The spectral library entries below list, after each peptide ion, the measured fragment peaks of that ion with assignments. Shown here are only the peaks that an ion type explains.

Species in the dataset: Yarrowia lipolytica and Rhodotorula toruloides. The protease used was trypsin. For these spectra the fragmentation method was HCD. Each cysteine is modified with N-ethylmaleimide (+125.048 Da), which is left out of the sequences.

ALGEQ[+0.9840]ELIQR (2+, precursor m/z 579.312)
157.13 53 a2
175.12 7 y1
185.13 20 b2
242.15 8 b3
303.18 12 y2
416.26 14 y3
429.20 5 internal-LGEQ[+0.9840]
529.34 13 y4
543.79 5 y9^2
658.39 20 y5
787.43 36 y6
916.48 9 y7
956.46 13 y8-NH3
973.49 100 y8
Confidence in the match: very high, 99%

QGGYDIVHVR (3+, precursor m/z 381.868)
110.07 31 immonium H
136.07 73 immonium Y
169.06 26 b2-NH3
175.12 40 y1
201.12 31 internal-DI-CO
206.13 42 y3^2
229.12 7 internal-DI
237.13 11 internal-VH
255.66 21 y4^2
274.19 24 y2
301.17 13 y7^3
312.20 14 y5^2
336.12 8 internal-GYD
369.72 43 y6^2
375.87 16 parent-H2O^3
411.25 100 y3
451.25 14 y7^2
503.19 53 b5-H2O
510.31 89 y4
616.27 21 b6-H2O
623.40 19 y5
715.33 8 b7-H2O
738.42 35 y6
Confidence in the match: very high, 99%

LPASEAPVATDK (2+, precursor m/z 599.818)
129.10 18 y1-H2O
130.09 9 y1-NH3
147.11 31 y1
183.15 96 a2
211.14 90 b2
256.13 23 internal-PAS
262.14 25 y2
268.16 10 internal-APV
282.18 32 b3
288.12 13 internal-ASE
341.22 73 a4
363.18 40 y3
369.21 20 b4
416.22 10 y4-H2O
434.22 26 y4
456.21 25 internal-PASEA
470.26 13 a5
480.24 8 b5-H2O
498.26 12 b5
543.28 100 y11^2
569.29 14 b6
630.35 87 y6
701.38 59 y7
830.43 23 y8
917.45 86 y9
971.48 17 y10-NH3
988.49 87 y10
Confidence in the match: very high, 99%